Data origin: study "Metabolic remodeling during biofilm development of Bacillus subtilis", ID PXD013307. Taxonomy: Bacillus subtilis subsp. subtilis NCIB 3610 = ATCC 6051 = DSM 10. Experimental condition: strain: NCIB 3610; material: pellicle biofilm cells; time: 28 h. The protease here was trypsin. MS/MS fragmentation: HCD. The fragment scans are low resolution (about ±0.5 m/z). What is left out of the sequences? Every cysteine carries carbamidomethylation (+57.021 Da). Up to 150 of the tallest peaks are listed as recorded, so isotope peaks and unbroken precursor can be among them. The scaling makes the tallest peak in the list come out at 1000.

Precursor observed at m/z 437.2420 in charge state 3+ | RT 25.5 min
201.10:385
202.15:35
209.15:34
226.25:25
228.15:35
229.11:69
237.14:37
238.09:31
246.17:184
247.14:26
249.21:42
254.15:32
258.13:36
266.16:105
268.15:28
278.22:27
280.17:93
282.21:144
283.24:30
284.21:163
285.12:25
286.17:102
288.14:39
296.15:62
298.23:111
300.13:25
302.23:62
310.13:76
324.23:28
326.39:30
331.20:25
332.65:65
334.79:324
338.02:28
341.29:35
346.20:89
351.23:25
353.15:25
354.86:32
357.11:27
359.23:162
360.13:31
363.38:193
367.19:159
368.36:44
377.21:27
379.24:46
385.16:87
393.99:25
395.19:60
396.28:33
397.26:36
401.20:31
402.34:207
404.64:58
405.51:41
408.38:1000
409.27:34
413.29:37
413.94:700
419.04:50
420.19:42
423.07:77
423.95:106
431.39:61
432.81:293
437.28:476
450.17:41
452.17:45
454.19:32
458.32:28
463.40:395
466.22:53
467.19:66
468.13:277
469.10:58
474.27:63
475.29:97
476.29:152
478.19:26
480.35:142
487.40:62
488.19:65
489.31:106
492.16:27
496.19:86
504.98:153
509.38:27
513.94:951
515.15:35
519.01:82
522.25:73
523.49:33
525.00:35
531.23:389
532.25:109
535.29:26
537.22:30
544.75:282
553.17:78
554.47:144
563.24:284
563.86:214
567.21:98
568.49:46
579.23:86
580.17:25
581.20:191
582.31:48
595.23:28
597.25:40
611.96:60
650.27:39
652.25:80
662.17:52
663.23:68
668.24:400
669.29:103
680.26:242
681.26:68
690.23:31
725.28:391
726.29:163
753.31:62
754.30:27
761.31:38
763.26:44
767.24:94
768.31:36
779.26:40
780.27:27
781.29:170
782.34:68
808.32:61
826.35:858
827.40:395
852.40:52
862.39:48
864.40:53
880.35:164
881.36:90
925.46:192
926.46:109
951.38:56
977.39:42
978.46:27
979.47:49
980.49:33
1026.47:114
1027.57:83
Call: SPVTVTGHGDIVK (99%)
Modified residues: none | Theoretical neutral mass: 1308.7038 Da | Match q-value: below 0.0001 | Order not shown by the fragments: V12-K13
Matched peaks: 246.17: y2; 359.23: y3; 474.27: y4; 531.23: y5; 668.24: y6; 334.79: y6^2+; 725.28: y7; 363.38: y7^2+; 826.35: y8; 413.94: y8^2+; 925.46: y9; 463.40: y9^2+; 1026.47: y10; 513.94: y10^2+; 563.24: y11^2+; 408.38: y12^3+; 385.16: b4; 779.26: b8; 951.38: b10; 476.29: b10^2+; 367.19: b4-H2O; 567.21: b6-H2O; 266.16: y5^2+ or b3-H2O; 284.21: b6-H2O^2+ or b3; 360.13: y3 isotope; 368.36: b4-H2O isotope; 532.25: y5 isotope; 669.29: y6 isotope; 726.29: y7 isotope; 827.40: y8 isotope; 926.46: y9 isotope; 1027.57: y10 isotope